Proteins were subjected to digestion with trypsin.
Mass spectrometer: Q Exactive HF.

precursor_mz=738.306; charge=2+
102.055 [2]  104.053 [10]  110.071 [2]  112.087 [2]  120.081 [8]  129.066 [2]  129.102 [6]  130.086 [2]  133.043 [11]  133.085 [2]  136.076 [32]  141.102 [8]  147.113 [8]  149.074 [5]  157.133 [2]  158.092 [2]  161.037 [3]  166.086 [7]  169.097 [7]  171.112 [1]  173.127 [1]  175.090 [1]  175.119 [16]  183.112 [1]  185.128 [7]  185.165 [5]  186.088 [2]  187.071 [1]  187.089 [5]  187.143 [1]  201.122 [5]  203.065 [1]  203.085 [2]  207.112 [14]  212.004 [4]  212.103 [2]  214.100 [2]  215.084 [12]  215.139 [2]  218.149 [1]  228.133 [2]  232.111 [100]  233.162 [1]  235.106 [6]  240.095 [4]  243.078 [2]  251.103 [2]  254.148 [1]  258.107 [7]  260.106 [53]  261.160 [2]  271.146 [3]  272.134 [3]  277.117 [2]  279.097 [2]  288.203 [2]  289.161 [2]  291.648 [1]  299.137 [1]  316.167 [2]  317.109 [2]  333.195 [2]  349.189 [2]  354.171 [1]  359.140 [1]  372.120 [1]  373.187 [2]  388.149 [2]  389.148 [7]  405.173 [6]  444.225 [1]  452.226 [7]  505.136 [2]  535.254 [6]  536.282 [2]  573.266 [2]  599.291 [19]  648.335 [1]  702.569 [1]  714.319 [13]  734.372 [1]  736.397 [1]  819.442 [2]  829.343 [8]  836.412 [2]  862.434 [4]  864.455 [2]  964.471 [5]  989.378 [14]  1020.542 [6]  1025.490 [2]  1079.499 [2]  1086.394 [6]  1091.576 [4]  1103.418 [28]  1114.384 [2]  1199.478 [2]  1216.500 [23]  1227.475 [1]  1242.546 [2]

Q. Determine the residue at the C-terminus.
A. R = arginine.

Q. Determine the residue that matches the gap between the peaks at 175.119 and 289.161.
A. Difference 114.042, in line with asparagine (N) (residue mass 114.043).

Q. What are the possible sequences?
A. C[+57.0215]VINC[+57.0215]DDFYNR (near certain)

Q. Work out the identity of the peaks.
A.
imm(R-NH3) 112.087
imm(F) 120.081
a1 133.043
imm(Y) 136.076
y1-NH3 158.092
y1 175.119
IN internal 228.133
a2 232.111
b2 260.106
y2-H2O 271.146
y2-NH3 272.134
y2 289.161
b3 373.187
y3 452.226
NC[+57.0215]DD internal 505.136
y4 599.291
y5 714.319
y6 829.343
y7 989.378
y8-NH3 1086.394
y8 1103.418
y9-NH3 1199.478
y9 1216.500

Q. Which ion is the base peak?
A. At m/z 232.111 the ion is a2, which denotes the first 2 residues (CV), charge 1+, minus CO.

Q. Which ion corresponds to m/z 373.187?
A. That's b3 at m/z 373.187, in other words the first 3 residues (CVI), charge 1+.